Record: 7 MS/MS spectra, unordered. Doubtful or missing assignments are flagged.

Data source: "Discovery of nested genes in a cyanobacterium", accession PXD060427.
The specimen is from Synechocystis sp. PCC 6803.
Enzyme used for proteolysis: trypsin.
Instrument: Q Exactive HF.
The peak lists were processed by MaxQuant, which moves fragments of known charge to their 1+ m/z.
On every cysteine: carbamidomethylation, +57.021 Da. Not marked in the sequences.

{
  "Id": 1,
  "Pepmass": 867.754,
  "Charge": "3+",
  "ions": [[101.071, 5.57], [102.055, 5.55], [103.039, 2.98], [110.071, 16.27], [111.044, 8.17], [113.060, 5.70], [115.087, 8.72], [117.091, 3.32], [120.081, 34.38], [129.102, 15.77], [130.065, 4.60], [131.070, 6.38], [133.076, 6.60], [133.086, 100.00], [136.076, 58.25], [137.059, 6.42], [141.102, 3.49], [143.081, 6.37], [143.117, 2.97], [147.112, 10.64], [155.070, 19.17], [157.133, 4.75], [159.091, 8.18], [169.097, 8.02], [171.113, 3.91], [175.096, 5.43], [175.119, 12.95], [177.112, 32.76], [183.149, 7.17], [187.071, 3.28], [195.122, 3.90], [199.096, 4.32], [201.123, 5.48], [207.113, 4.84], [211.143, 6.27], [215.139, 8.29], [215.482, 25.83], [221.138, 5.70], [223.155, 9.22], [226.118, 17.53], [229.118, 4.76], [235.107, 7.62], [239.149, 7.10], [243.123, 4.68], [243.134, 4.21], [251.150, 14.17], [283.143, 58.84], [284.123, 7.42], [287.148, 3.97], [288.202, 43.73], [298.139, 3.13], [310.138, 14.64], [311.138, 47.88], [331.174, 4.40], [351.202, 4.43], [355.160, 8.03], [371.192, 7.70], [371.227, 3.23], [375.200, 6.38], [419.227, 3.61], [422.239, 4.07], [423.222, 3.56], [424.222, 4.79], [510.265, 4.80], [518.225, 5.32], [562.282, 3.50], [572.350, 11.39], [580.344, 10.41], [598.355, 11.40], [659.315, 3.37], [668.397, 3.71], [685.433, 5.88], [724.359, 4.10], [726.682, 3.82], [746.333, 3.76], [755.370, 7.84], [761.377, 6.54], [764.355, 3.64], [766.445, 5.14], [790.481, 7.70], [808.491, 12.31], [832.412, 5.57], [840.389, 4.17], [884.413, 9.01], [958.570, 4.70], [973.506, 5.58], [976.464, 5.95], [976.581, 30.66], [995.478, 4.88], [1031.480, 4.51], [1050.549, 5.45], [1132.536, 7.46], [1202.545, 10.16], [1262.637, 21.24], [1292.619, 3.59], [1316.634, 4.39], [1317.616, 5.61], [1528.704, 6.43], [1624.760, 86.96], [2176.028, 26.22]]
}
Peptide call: YFLPQEYLDLANHYAGETADLR with an M+2 precursor
Confidence in the match: very likely, 90%
Monoisotopic mass: 2598.2391 Da
Protein: Sll1734 protein (sll1734, P73393)
Neutral mass: 2600.240 Da (M+2 peak)
What each peak is: 175.119 y1; 288.202 y2; 761.377 y7; 832.412 y8; 995.478 y9; 1132.536 y10; 1317.616 y12; 659.315 y12++; 2176.028 y19; 311.138 b2; 424.222 b3; 884.413 b14++; 1528.704 y14-NH3; 764.355 y14-H2O++; 1031.480 y18-NH3++; 283.143 a2; 355.160 int(PQE); 518.225 int(PQEY); 746.333 int(PQEYLD); 101.071 imm Q; 102.055 imm E; 110.071 imm H; 120.081 imm F; 136.076 imm Y

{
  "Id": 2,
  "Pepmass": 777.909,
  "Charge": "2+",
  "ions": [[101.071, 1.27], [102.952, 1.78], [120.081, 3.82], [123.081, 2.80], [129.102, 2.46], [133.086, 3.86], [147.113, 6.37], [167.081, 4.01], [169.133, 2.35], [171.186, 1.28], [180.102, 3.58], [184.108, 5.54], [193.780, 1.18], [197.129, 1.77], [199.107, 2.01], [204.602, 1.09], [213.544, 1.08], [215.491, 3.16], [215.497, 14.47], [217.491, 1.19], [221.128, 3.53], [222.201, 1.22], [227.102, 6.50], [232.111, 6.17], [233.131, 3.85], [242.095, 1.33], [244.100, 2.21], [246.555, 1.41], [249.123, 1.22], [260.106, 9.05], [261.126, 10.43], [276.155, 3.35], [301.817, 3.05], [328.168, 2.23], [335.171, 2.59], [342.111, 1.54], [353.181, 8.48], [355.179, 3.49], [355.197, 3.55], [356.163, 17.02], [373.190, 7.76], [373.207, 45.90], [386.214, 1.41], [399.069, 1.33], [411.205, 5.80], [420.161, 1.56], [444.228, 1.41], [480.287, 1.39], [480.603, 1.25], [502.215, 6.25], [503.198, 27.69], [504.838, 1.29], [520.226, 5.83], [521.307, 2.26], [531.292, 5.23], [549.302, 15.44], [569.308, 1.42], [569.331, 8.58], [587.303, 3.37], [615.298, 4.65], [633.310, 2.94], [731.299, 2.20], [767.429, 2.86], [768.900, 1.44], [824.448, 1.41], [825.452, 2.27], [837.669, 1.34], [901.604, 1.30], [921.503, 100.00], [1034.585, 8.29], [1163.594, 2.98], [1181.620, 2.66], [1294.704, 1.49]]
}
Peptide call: QMLM(ox)IPGPTPVPEK with an M+1 precursor
Confidence in the match: near certain, 99%
Monoisotopic mass: 1552.7993 Da
Protein: Soluble hydrogenase 42 kD subunit (sll1559, P74281)
Neutral mass: 1553.803 Da (M+1 peak)
What each peak is: 147.113 y1; 276.155 y2; 373.207 y3; 569.331 y5; 767.429 y7; 824.448 y8; 921.503 y9; 1034.585 y10; 1294.704 y12; 260.106 b2; 373.190 b3; 520.226 b4; 633.310 b5; 129.102 y1-H2O; 355.197 y3-H2O; 242.095 b2-H2O; 355.179 b3-H2O; 356.163 b3-NH3; 502.215 b4-H2O; 503.198 b4-NH3; 569.308 b5-CH4SO; 615.298 b5-H2O; 1163.594 b11-H2O; 101.071 a1; 232.111 a2; 768.900 parent-NH3++; 169.133 int(PV-CO); 197.129 int(PV); 199.107 int(PT); 227.102 int(PE); 233.131 int(LM(ox)-CO); 261.126 int(LM(ox)); 353.181 int(PGPT); 549.302 int(PGPTPV); 825.452 y8 13C

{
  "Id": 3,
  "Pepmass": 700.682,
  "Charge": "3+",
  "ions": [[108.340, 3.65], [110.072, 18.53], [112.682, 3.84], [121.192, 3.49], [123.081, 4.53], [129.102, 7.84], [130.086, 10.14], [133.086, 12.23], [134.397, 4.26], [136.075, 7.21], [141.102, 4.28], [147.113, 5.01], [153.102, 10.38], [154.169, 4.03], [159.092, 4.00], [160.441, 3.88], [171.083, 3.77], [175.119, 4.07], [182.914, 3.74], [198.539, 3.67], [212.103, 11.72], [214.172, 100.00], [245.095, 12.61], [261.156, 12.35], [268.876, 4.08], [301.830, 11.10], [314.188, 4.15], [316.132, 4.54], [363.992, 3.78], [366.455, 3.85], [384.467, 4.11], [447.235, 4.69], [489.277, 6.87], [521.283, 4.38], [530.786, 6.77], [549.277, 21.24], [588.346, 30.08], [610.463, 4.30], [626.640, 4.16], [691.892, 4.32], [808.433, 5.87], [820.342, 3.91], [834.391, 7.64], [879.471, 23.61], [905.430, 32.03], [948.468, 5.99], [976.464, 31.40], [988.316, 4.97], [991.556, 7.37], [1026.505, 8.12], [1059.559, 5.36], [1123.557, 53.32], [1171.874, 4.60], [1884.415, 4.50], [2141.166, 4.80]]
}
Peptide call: SGHPGLPMGAAPM(ox)AFTLWNK with an M+1 precursor
Confidence in the match: near certain, 99%
Monoisotopic mass: 2098.0128 Da
Protein: Transketolase (tktA, P73282)
Neutral mass: 2099.024 Da (M+1 peak)
What each peak is: 147.113 y1; 261.156 y2; 447.235 y3; 808.433 y6; 879.471 y7; 1026.505 y8; 1123.557 y9; 549.277 b6; 834.391 b9; 905.430 b10; 976.464 b11; 129.102 y1-H2O; 130.086 y1-NH3; 1059.559 y9-CH4SO; 521.283 a6; 948.468 a11; 245.095 int(PM(ox)); 316.132 int(APM(ox)); 110.072 imm H; 159.092 imm W

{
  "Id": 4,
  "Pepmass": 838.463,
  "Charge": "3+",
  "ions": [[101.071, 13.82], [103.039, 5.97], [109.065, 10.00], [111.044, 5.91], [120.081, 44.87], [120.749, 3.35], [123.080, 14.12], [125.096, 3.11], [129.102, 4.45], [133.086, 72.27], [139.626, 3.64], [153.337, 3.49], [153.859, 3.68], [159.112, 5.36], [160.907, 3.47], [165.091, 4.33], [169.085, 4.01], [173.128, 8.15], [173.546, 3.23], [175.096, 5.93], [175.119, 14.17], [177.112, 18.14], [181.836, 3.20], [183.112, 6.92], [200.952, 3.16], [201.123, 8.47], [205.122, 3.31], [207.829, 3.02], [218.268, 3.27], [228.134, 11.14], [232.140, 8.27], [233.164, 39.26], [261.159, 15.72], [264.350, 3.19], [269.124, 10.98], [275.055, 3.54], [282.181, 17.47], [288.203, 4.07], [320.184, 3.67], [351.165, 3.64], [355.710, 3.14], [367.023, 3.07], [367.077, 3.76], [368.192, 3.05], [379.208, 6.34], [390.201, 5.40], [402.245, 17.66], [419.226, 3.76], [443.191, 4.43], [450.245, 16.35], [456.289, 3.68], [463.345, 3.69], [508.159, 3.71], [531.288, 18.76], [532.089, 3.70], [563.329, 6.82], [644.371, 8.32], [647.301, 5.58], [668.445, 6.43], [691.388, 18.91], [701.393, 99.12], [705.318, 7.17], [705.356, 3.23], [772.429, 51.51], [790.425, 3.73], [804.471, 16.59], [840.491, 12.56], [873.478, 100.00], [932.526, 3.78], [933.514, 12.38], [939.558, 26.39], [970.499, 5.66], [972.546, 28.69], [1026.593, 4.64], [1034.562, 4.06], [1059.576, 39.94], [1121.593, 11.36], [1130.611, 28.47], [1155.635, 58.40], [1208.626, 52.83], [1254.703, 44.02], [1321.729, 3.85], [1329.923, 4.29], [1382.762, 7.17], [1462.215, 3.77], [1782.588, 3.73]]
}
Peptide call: VTVIVRGDVSEVQASVTAGIENIR with an M+1 precursor
Confidence in the match: near certain, 99%
Monoisotopic mass: 2511.3657 Da
Protein: Carboxysome shell protein CcmK1 (ccmK1, P72760)
Neutral mass: 2512.367 Da (M+1 peak)
What each peak is: 175.119 y1; 288.203 y2; 402.245 y3; 531.288 y4; 644.371 y5; 701.393 y6; 772.429 y7; 873.478 y8; 972.546 y9; 1059.576 y10; 1130.611 y11; 201.123 b2; 668.445 b6; 840.491 b8; 939.558 b9; 1026.593 b10; 1155.635 b11; 1254.703 b12; 1382.762 b13; 183.112 b2-H2O; 282.181 b3-H2O; 173.128 a2; 228.134 int(VQ); 101.071 imm Q

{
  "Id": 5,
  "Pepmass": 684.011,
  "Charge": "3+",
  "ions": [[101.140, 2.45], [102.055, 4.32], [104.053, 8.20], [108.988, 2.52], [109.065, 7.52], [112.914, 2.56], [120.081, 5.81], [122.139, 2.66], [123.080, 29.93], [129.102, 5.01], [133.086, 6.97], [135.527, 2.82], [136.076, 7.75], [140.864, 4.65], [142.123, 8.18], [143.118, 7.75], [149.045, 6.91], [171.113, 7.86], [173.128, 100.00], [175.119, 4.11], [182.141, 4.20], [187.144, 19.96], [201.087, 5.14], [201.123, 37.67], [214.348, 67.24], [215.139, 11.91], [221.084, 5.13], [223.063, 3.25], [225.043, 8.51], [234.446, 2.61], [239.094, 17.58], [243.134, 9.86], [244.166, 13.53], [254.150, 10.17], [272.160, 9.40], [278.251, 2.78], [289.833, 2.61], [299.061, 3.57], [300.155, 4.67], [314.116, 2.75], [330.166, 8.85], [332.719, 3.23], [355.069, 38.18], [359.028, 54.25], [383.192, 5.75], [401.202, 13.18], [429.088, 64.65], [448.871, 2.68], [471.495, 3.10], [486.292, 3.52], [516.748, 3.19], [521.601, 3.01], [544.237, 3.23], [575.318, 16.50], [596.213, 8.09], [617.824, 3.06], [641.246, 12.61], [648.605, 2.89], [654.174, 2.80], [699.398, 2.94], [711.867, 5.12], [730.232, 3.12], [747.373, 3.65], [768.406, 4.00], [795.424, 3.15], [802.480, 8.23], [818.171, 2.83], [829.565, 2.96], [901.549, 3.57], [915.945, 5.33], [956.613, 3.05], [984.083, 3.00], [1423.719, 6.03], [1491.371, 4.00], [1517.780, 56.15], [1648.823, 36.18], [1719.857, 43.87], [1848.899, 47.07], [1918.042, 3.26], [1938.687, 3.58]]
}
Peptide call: unassigned
Neutral mass: 2049.011 Da

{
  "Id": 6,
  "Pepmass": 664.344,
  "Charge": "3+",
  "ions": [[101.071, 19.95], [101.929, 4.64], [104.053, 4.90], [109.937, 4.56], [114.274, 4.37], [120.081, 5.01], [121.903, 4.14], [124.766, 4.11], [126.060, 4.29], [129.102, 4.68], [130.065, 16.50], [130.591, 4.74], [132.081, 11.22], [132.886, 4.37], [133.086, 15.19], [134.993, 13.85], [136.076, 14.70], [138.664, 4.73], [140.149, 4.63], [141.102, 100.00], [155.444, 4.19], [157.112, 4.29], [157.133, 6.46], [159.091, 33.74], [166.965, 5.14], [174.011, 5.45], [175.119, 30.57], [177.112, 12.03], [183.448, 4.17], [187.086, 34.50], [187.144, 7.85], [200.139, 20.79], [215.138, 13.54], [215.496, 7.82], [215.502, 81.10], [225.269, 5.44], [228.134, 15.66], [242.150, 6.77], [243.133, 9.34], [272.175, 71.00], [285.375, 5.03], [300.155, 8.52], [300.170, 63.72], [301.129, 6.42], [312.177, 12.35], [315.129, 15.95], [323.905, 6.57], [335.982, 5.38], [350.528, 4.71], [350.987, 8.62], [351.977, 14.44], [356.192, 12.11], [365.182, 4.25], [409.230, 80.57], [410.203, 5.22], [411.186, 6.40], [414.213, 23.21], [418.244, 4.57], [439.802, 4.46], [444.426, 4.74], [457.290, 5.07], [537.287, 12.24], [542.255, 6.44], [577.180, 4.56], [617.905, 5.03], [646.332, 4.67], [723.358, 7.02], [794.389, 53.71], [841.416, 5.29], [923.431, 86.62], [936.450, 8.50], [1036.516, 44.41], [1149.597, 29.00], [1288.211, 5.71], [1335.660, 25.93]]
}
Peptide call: LWNLQGELLEEQQPHR with an M+1 precursor
Confidence in the match: near certain, 99%
Monoisotopic mass: 1989.0068 Da
Protein: WD repeat-containing protein slr1409 (slr1409, P73594)
Neutral mass: 1990.010 Da (M+1 peak)
What each peak is: 175.119 y1; 312.177 y2; 409.230 y3; 537.287 y4; 794.389 y6; 923.431 y7; 1036.516 y8; 1149.597 y9; 1335.660 y11; 300.170 b2; 414.213 b3; 841.416 b7; 723.358 y12-H2O++; 272.175 a2; 200.139 int(NL-CO); 215.138 int(EL-CO); 228.134 int(NL); 242.150 int(LQ); 243.133 int(EL); 300.155 int(GEL); 301.129 int(WN); 315.129 int(QGE); 356.192 int(NLQ); 101.071 imm Q; 159.091 imm W

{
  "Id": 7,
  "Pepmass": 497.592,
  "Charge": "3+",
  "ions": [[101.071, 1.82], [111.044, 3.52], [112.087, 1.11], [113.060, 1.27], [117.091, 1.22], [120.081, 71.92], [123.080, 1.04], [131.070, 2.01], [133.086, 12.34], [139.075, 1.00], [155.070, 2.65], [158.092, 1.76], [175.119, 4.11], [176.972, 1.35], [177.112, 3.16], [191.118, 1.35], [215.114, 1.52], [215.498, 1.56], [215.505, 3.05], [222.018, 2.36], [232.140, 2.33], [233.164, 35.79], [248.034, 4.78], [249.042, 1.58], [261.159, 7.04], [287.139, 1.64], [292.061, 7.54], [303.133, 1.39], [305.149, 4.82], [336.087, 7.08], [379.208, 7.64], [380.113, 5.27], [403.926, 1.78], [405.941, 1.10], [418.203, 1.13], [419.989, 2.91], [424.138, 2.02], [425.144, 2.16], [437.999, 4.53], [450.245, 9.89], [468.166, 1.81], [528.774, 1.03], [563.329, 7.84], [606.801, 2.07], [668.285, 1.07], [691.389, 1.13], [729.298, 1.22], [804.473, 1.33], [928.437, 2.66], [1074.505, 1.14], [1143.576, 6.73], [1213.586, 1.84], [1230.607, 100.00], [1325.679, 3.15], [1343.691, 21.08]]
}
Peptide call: FLSSTELQIAFGR with a sodium ion in place of a proton (+21.982 Da) (unlocalised)
Confidence in the match: very likely, 90%
Protein: C-phycocyanin alpha subunit (cpcA, Q54715)
Neutral mass: 1489.754 Da
What each peak is: 175.119 y1; 232.140 y2; 379.208 y3; 450.245 y4; 563.329 y5; 691.389 y6; 804.473 y7; 528.774 y9++; 1143.576 y10; 1230.607 y11; 1343.691 y12; 261.159 b2; 928.437 b8; 158.092 y1-NH3; 215.114 y2-NH3; 1213.586 y11-NH3; 606.801 y11-H2O++; 1325.679 y12-H2O; 233.164 a2; 101.071 imm Q; 112.087 imm R-NH3; 120.081 imm F